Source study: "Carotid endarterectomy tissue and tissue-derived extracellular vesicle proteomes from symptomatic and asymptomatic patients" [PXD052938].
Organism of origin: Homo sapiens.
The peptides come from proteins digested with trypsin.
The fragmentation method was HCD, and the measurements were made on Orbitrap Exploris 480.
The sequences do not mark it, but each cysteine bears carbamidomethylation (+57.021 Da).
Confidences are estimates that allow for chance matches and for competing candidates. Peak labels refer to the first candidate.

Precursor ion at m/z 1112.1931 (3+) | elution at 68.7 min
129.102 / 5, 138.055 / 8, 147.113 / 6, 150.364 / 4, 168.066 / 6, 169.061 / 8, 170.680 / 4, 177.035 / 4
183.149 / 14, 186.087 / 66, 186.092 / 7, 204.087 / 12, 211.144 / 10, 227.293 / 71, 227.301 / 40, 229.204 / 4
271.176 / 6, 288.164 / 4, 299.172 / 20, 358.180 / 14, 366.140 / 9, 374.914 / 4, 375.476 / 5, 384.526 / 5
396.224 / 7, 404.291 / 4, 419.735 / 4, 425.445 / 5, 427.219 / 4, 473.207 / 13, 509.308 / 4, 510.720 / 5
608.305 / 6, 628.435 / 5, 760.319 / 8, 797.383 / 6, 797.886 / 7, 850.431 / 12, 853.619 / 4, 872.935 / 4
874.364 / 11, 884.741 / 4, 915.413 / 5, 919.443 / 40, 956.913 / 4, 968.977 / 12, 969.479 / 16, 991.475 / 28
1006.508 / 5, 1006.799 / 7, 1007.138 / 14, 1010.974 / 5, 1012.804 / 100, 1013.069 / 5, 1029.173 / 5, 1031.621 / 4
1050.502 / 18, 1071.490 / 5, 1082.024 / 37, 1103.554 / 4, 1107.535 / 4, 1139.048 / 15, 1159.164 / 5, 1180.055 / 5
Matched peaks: 1012.80 is y26^3; 186.09 is b2; 919.44 is y15^2; 1082.02 is y18^2; 299.17 is b3; 1050.50 is y27^3; 969.48 is y16^2 M+1; 1139.05 is y19^2; 358.18 is int PIM[Oxidation]; 473.21 is int PIM[Oxidation]D; 850.43 is y7; 968.98 is y16^2; 169.06 is b2-NH3; 396.22 is b4; 797.89 is y13^2 M+1; 147.11 is y1; 608.31 is y5; 797.38 is y13^2; 271.18 is a3; 129.10 is y1-H2O; 509.31 is b5
Suggested sequence: ANIPIM[Oxidation]DTGENPEVPFPRDM[Oxidation]IDLEANFEK - highly likely
PTMs: oxidation on M6 and oxidation on M20 | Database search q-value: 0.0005 | Organism: Homo sapiens | Measured neutral mass: 3333.557 Da | Residues whose order the peaks leave open: A1-N2, M6-E10, P12-E13, P15-F16, P17-D22, L23-E24, A25-E28